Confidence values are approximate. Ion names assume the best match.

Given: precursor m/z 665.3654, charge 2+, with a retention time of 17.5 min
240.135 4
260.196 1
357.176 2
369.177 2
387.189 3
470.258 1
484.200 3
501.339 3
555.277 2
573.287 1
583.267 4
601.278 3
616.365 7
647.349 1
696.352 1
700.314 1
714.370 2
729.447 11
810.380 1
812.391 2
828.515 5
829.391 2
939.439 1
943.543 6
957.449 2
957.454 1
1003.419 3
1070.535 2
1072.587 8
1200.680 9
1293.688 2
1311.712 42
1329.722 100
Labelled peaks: 1329.722 is precursor | 729.447 is y6 | 1200.680 is y10 | 1072.587 is y9 | 616.365 is y5 | 943.543 is y8 | 828.515 is y7 | 240.135 is b2-18 | 583.267 is b5-18 | 387.189 is b3 | 501.339 is y4 | 601.278 is b5 | 484.200 is b4-18 | 369.177 is b3-18 | 829.391 is b7 | 1070.535 is b9 | 357.176 is int LDQ | 714.370 is b6 | 696.352 is b6-18 | 260.196 is y2 | 573.287 is a5 | 470.258 is int LDQI | 957.454 is b8 | 939.439 is b8-18
Ranked matches:
1. EKEDVLDQIIK (confidence 99%)
Modifications: none | Elemental formula: C58H100N14O21 | Calculated mass: 1328.7187 Da | Precursor error: -1.9 ppm | Matched intensity: 76% | Bond coverage: 9 of 10 | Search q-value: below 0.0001 | Protein match: Acetolactate synthase small subunit (Amuc_0809, B2UQA7) | Species: Akkermansia muciniphila | Observed mass: 1328.716 Da | Stretches of unproven order: I10-K11

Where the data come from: The sample was prepared from Akkermansia muciniphila ATCC BAA-835. The digestion used trypsin. Tandem mass spectra were obtained on timsTOF Pro.